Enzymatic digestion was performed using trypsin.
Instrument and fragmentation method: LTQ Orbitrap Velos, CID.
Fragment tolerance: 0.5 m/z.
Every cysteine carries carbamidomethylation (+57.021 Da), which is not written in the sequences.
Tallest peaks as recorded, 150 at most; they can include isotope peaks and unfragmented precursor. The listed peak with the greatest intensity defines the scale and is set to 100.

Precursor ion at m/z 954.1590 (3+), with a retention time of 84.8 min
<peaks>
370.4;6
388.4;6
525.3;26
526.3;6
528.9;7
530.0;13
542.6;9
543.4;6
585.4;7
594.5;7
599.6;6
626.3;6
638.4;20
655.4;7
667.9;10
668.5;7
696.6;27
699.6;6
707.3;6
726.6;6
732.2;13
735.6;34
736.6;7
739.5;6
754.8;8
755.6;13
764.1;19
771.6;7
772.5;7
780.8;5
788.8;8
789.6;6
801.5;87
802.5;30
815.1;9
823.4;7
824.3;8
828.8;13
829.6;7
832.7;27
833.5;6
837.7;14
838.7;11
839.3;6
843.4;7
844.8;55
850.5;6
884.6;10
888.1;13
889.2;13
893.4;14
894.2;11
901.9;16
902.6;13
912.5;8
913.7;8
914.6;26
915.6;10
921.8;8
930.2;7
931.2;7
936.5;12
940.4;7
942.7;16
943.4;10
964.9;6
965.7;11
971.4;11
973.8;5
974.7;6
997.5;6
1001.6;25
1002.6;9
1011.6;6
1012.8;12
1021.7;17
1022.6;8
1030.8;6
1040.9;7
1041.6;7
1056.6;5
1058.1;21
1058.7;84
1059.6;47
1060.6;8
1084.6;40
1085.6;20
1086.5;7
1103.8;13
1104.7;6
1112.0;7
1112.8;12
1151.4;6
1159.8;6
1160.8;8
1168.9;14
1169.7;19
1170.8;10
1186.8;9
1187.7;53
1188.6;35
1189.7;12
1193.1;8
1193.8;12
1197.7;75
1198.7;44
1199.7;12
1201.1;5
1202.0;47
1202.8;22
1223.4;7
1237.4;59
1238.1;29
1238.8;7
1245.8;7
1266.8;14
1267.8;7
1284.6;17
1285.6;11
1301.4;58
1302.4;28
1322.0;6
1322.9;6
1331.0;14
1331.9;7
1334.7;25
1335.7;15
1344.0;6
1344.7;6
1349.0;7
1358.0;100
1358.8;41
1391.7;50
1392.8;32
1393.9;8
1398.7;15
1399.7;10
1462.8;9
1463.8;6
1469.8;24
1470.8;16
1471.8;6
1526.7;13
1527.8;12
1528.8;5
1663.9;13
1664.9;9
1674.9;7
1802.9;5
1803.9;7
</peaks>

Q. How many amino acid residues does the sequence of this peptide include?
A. It contains 25 residues.

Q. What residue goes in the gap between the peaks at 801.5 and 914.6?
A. The step is 113.1; leucine or isoleucine (L/I) has residue mass 113.1 and matches it.

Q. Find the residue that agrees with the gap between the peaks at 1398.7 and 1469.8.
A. Here the gap is 71.1, a match for alanine (A) with its residue mass of 71.0.

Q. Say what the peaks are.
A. {"388.4": "y3", "525.3": "y4", "526.3": "y4 13C", "530.0": "y9 2+", "638.4": "y5", "696.6": "y12 2+", "732.2": "y13 2+", "735.6": "b13 2+", "764.1": "b14 2+", "801.5": "y6", "802.5": "y6 13C", "832.7": "y15 2+", "837.7": "b15 2+", "843.4": "b7", "844.8": "y22 3+", "901.9": "b16 2+", "914.6": "y7", "915.6": "y7 13C", "971.4": "b8", "1001.6": "y8", "1002.6": "y8 13C", "1021.7": "b19-H2O 2+", "1030.8": "b19 2+", "1041.6": "y9-NH3", "1056.6": "a9", "1058.7": "y9", "1059.6": "y9 13C", "1084.6": "b9", "1085.6": "b9 13C", "1168.9": "b21 2+", "1169.7": "y10-H2O or a10", "1187.7": "y10", "1188.6": "y10 13C", "1197.7": "b10", "1198.7": "b10 13C", "1202.0": "y21 2+", "1237.4": "b22 2+", "1284.6": "b11", "1285.6": "b11 13C", "1301.4": "b23 2+", "1331.0": "y23 2+", "1334.7": "y11", "1335.7": "y11 13C", "1358.0": "b24 2+", "1391.7": "y12", "1392.8": "y12 13C", "1398.7": "b12", "1399.7": "b12 13C", "1462.8": "y13", "1463.8": "y13 13C", "1469.8": "b13", "1470.8": "b13 13C", "1526.7": "b14", "1527.8": "b14 13C", "1663.9": "y15", "1664.9": "y15 13C", "1802.9": "b16", "1803.9": "b16 13C"}

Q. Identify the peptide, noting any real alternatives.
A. SLEEPMRQIISNAGFEGSIYIHQIK (prob. 0.99)

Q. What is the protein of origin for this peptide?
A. Chaperonin GroEL (groEL, P0C923), residues 446 to 470.

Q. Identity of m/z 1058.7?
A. m/z 1058.7 is y9: the last 9 residues (GSIYIHQIK), charge 1+.

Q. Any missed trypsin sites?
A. The number of missed sites is 1: after R7.